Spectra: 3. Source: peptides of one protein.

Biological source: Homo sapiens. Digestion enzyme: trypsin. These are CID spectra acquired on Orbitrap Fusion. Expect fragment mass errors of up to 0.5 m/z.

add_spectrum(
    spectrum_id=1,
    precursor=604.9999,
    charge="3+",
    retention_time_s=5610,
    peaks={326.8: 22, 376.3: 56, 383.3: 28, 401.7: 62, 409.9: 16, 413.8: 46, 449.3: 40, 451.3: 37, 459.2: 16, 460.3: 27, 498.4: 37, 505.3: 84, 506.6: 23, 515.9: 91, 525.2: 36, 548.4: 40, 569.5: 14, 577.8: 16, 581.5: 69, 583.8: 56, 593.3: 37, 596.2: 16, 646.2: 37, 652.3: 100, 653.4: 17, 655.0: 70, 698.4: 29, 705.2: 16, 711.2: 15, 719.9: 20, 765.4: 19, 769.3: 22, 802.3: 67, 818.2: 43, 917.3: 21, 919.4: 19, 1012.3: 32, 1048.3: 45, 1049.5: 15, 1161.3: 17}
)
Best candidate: [TMT6plex]-LQM[Oxidation]SITEIM[Oxidation]EK[TMT6plex]
Estimated probability: 99%
Peak assignments:
326.8  y3++
376.3  y1
383.3  y4++
409.9  b5++
451.3  b6-H2O++
460.3  b6++
498.4  y6++
505.3  y2
515.9  b7-H2O++
525.2  b7++
581.5  b8++
652.3  y3
653.4  y3 iso1
655.0  b9++
705.2  b4
765.4  y4
818.2  b5
919.4  b6

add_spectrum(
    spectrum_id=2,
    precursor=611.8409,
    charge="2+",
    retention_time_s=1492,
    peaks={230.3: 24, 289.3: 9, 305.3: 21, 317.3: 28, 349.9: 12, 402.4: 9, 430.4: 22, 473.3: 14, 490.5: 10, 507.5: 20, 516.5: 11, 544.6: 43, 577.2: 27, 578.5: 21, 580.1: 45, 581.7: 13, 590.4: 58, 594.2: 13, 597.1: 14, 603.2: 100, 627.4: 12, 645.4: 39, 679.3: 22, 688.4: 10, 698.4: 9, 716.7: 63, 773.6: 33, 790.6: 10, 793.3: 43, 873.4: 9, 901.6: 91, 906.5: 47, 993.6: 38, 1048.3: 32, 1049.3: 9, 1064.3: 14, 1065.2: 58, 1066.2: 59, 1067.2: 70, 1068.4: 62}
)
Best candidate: [TMT6plex]-SLNTAGQFR
Estimated probability: 99%
Peak assignments:
289.3  a1
305.3  y2-NH3
317.3  b1
402.4  a2
430.4  b2
507.5  y4
516.5  a3
544.6  b3
603.2  precursor-H2O++
627.4  b4-H2O
645.4  b4
679.3  y6
698.4  b5-H2O
716.7  b5
773.6  b6
793.3  y7
901.6  b7
906.5  y8

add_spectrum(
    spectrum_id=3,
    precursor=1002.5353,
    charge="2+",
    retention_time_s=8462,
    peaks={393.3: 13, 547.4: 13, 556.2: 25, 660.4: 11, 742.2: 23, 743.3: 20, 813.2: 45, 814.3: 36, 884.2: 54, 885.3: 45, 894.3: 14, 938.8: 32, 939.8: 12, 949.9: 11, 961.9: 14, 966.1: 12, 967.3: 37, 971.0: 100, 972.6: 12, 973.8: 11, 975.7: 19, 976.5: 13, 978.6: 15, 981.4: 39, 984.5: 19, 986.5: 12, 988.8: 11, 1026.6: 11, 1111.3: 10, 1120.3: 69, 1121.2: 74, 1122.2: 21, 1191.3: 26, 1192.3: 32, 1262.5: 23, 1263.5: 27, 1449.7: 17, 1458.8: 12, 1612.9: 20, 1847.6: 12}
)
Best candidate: [TMT6plex]-YYWAAPEAYLGNK[TMT6plex]
Estimated probability: 99%
Peak assignments:
393.3  b1
547.4  y3
556.2  b2
660.4  y4
742.2  b3
813.2  b4
884.2  b5
894.3  y6
981.4  b6
1120.3  y8
1191.3  y9
1262.5  y10

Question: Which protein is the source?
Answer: Laminin subunit alpha-1 (LAMA1, P25391).